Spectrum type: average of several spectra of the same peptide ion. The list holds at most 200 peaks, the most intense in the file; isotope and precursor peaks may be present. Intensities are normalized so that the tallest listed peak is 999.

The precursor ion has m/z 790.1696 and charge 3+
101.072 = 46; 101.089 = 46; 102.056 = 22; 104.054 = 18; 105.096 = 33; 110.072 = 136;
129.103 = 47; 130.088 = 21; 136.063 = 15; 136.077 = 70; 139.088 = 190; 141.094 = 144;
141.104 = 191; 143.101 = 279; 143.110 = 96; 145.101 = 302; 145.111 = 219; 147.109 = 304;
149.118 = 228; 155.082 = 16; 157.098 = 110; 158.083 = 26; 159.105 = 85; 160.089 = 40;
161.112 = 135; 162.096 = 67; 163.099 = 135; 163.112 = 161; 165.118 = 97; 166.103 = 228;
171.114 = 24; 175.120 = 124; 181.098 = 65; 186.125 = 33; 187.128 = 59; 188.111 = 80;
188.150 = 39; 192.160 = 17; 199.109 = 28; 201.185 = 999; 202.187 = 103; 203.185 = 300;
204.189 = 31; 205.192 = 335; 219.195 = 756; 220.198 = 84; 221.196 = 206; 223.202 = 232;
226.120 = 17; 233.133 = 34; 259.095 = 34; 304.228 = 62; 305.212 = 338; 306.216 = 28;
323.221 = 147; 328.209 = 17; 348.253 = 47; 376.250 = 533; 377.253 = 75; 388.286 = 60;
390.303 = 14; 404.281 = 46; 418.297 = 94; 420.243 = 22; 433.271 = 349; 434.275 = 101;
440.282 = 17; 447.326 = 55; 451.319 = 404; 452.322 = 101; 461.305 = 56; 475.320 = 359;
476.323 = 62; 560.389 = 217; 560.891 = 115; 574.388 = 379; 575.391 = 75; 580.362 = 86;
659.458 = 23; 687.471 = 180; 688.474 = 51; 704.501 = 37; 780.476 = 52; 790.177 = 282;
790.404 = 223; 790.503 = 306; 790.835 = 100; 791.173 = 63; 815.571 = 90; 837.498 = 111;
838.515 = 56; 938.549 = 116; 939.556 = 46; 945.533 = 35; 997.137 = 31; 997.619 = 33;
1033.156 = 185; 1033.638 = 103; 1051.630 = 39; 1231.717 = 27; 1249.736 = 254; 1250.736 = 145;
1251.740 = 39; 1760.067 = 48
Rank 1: [+304.2054]-AVVIK[+304.2054]PTLTGSLEK[+304.2054], 0.99
Modifications: an iTRAQ 8-plex tag on the N-terminus, an iTRAQ 8-plex tag on K5 and an iTRAQ 8-plex tag on K14
Chemical formula: C87[13C]21H190N25[15N]3O29
Monoisotopic mass: 2367.4869 Da
Intensity explained: 35%
Bond coverage: 11 of 13
Protein: o-succinylbenzoate synthase (menC, P29208)
Protein positions: 231-244
Residues whose order the peaks leave open: P6-T7, S11-L12
Assigned peaks:
  451.32 y1
  580.36 y2
  780.48 y4
  837.50 y5
  938.55 y6
  1051.63 y7
  1249.74 y9
  997.14 y13++
  376.25 b1
  475.32 b2
  574.39 b3
  687.47 b4
  560.39 b5++
  1231.72 y9-H2O
  348.25 a1
  447.33 a2
  790.18 precursor+++
  102.06 Imm-E
  305.21 tag ion
  306.22 tag ion isotope
  377.25 b1 isotope
  452.32 y1 isotope
  476.32 b2 isotope
  560.89 b5++ isotope
  575.39 b3 isotope
  688.47 b4 isotope
  790.50 precursor+++ isotope
  790.84 precursor+++ 2nd isotope
  791.17 precursor+++ 3rd isotope
  838.52 y5 isotope
  939.56 y6 isotope
  1250.74 y9 isotope
  1251.74 y9 2nd isotope

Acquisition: Species of origin: Escherichia coli. MS/MS fragmentation: HCD.